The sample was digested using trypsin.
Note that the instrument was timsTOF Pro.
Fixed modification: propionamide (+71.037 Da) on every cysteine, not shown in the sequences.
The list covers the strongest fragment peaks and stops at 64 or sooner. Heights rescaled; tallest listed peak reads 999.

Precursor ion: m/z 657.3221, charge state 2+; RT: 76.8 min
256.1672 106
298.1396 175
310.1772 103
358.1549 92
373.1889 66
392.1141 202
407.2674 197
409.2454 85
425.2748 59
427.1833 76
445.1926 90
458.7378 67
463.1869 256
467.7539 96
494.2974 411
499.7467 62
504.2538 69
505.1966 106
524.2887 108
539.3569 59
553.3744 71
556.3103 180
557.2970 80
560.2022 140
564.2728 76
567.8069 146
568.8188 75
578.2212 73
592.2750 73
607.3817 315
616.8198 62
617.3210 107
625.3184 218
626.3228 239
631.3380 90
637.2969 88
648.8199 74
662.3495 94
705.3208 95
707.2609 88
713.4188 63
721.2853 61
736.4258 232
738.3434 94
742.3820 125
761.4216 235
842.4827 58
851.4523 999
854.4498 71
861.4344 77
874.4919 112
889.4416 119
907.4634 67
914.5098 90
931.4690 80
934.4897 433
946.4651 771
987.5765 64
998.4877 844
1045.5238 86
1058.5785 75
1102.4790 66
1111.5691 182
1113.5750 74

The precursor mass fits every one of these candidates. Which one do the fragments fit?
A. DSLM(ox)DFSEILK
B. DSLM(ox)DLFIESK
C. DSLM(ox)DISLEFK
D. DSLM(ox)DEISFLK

Option D.

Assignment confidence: 99%
Fragment matches:
mz,ion
298.1396,b3-H2O
392.1141,internal M(ox)DE
407.2674,y3
445.1926,internal DEIS
463.1869,b4
494.2974,y4
499.7467,y8++
505.1966,internal LM(ox)DE
560.2022,b5-H2O
607.3817,y5
625.3184,precursor-CH4SO++
707.2609,b6
736.4258,y6
851.4523,y7
934.4897,y8-CH4SO
998.4877,y8
1111.5691,y9